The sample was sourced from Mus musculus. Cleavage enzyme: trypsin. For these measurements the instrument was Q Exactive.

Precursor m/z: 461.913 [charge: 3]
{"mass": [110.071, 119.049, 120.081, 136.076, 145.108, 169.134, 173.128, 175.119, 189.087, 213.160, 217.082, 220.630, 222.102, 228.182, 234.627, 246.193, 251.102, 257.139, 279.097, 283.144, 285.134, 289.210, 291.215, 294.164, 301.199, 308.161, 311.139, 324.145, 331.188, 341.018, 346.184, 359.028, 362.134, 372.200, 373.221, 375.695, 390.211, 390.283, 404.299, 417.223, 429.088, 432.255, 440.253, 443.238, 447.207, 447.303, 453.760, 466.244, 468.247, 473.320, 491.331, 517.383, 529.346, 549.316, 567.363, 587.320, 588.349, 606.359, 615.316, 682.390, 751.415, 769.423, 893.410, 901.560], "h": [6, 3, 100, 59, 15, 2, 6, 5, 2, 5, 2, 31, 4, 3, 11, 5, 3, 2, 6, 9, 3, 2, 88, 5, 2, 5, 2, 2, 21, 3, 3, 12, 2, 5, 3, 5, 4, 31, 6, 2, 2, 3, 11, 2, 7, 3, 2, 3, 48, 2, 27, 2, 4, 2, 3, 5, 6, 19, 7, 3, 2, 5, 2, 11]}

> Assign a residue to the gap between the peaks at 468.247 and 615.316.
The separation is 147.069, consistent with phenylalanine (F) at residue mass 147.068.

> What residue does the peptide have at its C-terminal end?
K, that is, lysine.

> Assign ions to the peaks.
110.071 imm. H, 120.081 imm. F, 136.076 imm. Y, 145.108 whole tag, 189.087 int. DT-CO, 217.082 int. DT, 234.627 b2++, 251.102 int. YD-CO, 257.139 int. HF-CO, 279.097 int. YD, 283.144 int. FY-CO, 285.134 int. HF, 291.215 y1+, 308.161 b3++, 311.139 int. FY, 331.188 b1+, 390.283 y2+, 440.253 a2+, 447.207 b5++, 468.247 b2+, 473.320 y3-H2O+, 491.331 y3+, 587.320 a3+, 588.349 y4-H2O+, 606.359 y4+, 615.316 b3+, 751.415 y5-H2O+, 769.423 y5+, 893.410 b5+

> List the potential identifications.
[iTRAQ4plex]-WHFYDTVK[iTRAQ4plex] (prob. 0.99)

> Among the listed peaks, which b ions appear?
b1, b2, b3 and b5.

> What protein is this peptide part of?
Succinate dehydrogenase [ubiquinone] flavoprotein subunit, mitochondrial (Sdha, Q8K2B3), residues 121 to 128.

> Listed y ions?
y1, y2, y3, y4 and y5.